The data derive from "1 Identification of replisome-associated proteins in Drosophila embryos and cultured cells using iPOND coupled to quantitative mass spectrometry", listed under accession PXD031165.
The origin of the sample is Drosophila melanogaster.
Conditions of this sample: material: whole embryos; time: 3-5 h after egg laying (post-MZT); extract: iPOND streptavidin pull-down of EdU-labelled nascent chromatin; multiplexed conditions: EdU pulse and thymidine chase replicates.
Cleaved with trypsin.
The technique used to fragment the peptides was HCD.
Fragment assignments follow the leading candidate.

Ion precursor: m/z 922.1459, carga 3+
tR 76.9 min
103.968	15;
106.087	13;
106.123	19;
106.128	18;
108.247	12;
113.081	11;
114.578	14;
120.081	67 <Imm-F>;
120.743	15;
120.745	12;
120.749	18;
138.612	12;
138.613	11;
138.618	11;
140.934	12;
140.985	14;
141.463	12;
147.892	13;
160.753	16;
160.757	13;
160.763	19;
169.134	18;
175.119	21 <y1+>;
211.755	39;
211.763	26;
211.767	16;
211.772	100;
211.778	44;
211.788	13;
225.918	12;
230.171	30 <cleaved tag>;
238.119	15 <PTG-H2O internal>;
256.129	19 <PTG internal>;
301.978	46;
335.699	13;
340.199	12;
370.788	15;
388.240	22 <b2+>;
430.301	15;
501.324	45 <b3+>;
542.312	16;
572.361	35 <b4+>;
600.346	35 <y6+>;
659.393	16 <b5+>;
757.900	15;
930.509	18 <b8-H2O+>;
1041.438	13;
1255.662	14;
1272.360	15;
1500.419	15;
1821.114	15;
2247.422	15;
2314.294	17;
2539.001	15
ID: (+229.16)-SALASSTTFQPTGVLTDEEPVAGTR (high, 90%)
Elemental formula: C116[13C]4H195N30[15N]O43 | Calculated mass: 2763.4130 Da | Intensity explained: 29% | Bonds covered: 6 of 24 | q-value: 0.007 | Protein match: LD14179p (Dmel\CG17249, Q9W0B6) | Location: 409-433 | Organism: Drosophila melanogaster | Observed mass: 2763.416 Da | Stretches of unproven order: S1-A2, S6-E19, P20-T24